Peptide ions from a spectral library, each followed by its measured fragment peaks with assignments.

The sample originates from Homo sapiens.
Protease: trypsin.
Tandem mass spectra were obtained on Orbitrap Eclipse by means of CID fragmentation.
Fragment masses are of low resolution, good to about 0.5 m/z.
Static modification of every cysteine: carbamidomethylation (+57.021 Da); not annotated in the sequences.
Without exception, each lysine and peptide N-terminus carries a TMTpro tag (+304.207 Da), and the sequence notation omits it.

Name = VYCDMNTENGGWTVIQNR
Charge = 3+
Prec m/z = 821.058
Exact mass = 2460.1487
957.7,"999" "b14-H2O++"; 530.3,"498" "y4"; 866.6,"355" "b12++"; 1023.2,"306" "b15++"; 730.4,"267" "y6"; 417.2,"192" "y3"; 908.1,"184" "b13-H2O++"; 958.4,"178"; 745.0,"177" "y13++ or b10++"; 917.6,"138"
916.7,"133" "y7 or b13++"; 809.5,"133"; 650.5,"125"; 773.5,"121" "b11++"; 857.9,"121" "b12-H2O++ or b12-NH3++"; 531.3,"118" "y4 iso1"; 948.8,"111"; 629.4,"109" "y5"; 973.5,"106" "y8"; 867.5,"105"
1087.4,"103" "b6"; 1144.5,"102" "y10 or b17++"; 731.4,"94" "y6 iso1"; 594.9,"92" "b7++"; 1103.6,"87"; 949.5,"78"; 852.5,"77"; 1014.3,"76"; 598.3,"74"; 966.4,"71" "b14++"
909.1,"71"; 967.0,"65"; 803.5,"64"; 585.9,"64"; 711.4,"62"; 843.6,"62"; 764.6,"62"; 1030.5,"60" "y9"; 722.3,"58"; 792.2,"58"
932.6,"57"; 1145.5,"56"; 810.1,"56"; 785.4,"55"; 1015.1,"51"; 707.5,"51"; 1317.5,"49" "b8"; 1006.3,"48"; 800.7,"47"; 899.0,"45"
974.4,"45" "y8 iso1"; 959.1,"44"; 736.1,"43"; 688.0,"43" "y12++"; 712.5,"42"; 794.7,"42"; 793.8,"42"; 1088.5,"42" "b6 iso1"; 853.5,"39"; 1023.9,"39"
708.4,"37"; 418.2,"36" "y3 iso1"; 404.3,"36" "b1"; 539.2,"36" "a2"
Chance of being right: 99%

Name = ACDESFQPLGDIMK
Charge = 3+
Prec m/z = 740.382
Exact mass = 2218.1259
819.6,"999" "b12++"; 582.3,"887" "y2"; 1142.5,"530" "b7"; 885.1,"417" "b13++"; 451.3,"380" "y1"; 539.4,"352" "y7++"; 712.4,"279"; 763.0,"252" "b11++"; 676.8,"206" "b9++ or y9++"; 867.4,"204" "y5"
1143.5,"180" "b7 iso1"; 1205.7,"177" "y8"; 593.3,"176"; 705.2,"154" "b10++"; 583.4,"146" "y2 iso1"; 383.2,"144"; 810.6,"135" "b12-H2O++ or y4"; 695.5,"129" "y3"; 603.4,"129" "y8++"; 1014.4,"125" "b6"
609.3,"112"; 627.3,"108"; 820.5,"104"; 1077.6,"101" "y7"; 722.3,"95"; 581.3,"92"; 780.4,"91" "b4"; 805.5,"90"; 1008.5,"87"; 496.3,"80"
700.8,"80"; 620.3,"72" "b8++"; 706.2,"69"; 498.6,"68"; 404.3,"62"; 677.4,"57"; 831.6,"55"; 696.5,"54"; 1319.6,"54"; 818.8,"53"
1141.5,"52"; 472.3,"51"; 452.4,"50" "y1 iso1"; 1015.4,"49" "b6 iso1"; 1325.7,"49"; 649.5,"49"; 719.7,"48"; 683.5,"47"; 1324.7,"46"; 468.4,"46"
811.5,"45"; 518.4,"45"; 1322.7,"44"; 754.0,"44"; 868.4,"44" "y5 iso1"; 707.3,"43"; 276.1,"42"; 723.6,"39"; 724.3,"38"; 886.1,"38"
405.3,"38"; 517.3,"38"; 530.5,"38"; 666.0,"37"
Chance of being right: 99%